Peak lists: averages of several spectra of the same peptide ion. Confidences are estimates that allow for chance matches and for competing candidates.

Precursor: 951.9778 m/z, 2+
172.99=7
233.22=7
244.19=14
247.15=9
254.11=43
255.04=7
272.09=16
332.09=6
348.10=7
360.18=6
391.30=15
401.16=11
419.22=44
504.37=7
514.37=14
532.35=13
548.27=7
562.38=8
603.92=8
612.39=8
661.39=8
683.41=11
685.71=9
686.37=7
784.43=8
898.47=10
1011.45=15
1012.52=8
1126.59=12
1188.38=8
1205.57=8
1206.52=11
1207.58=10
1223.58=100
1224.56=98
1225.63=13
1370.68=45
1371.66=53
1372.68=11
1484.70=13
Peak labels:
683.41	y6
784.43	y7 +T
1012.52	y9 +LN[Deamidated]
1224.56	y11 +PD
1371.66	y12 +F
686.37	y12++
1484.70	y13 +I
172.99	b2 +AT
272.09	b3 +V
419.22	b4 +F
532.35	b5 +I
1206.52	y11-H2O
603.92	y11-H2O++
254.11	b3-H2O
401.16	b4-H2O
514.37	b5-H2O
661.39	b6-H2O
244.19	a3
391.30	a4
504.37	a5
1225.63	y11 isotope
1372.68	y12 isotope
Suggested sequence: ATVFIFPDLN[Deamidated]TGNTTYK
Confidence in the match: secure, 98%
Monoisotopic mass: 1901.9411 Da; Source protein: Phosphate acetyltransferase (pta, P0A9M8); Location: 649-665; Order not fixed by the main ion series: A1-T2, P7-D8, L9-N10, G12-K17

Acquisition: This sample is of Escherichia coli origin. The experiment used HCD for fragmentation. MS2 resolution: low (0.5 m/z tolerance).